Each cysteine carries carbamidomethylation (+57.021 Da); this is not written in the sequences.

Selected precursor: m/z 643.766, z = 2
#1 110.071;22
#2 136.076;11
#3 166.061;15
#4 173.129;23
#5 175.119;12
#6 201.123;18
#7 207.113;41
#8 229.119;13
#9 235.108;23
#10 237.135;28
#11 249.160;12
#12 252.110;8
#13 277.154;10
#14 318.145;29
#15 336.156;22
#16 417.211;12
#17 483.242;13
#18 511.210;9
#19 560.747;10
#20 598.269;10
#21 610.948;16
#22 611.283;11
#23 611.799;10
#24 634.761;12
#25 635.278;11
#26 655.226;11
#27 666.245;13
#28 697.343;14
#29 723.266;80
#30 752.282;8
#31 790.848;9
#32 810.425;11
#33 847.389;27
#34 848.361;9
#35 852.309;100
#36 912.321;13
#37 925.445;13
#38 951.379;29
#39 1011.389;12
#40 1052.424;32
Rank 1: SFTVEGGCCGGR - secure
Chemical formula: C50H79N17O19S2
Monoisotopic mass: 1285.5180 Da
Bond coverage: 6 of 11
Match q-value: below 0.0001
Protein's organism: Scophthalmus maximus
Neutral mass: 1285.517 Da
Annotation:
173.13 → int(TV-CO)
175.12 → y1
201.12 → int(TV)
207.11 → a2
229.12 → int(VE)
235.11 → b2
318.15 → b3-H2O
336.16 → b3
417.21 → b4-H2O
634.76 → prec-H2O++
666.25 → y6
723.27 → y7
852.31 → y8
951.38 → y9
1052.42 → y10
Likely interfering peptide: VHLENMGSHDIVDGNHR (3+), giving b2 237.14, y4 483.24, y5 598.27, y6 697.34, y7 810.43, y8 925.45

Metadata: Biological source: Scophthalmus maximus. Experimental condition: material: liver lipid droplets; time: 48 hours post-injection; treatment: PBS injection (control). Enzyme: trypsin. Spectra were recorded on Q Exactive HF using HCD fragmentation.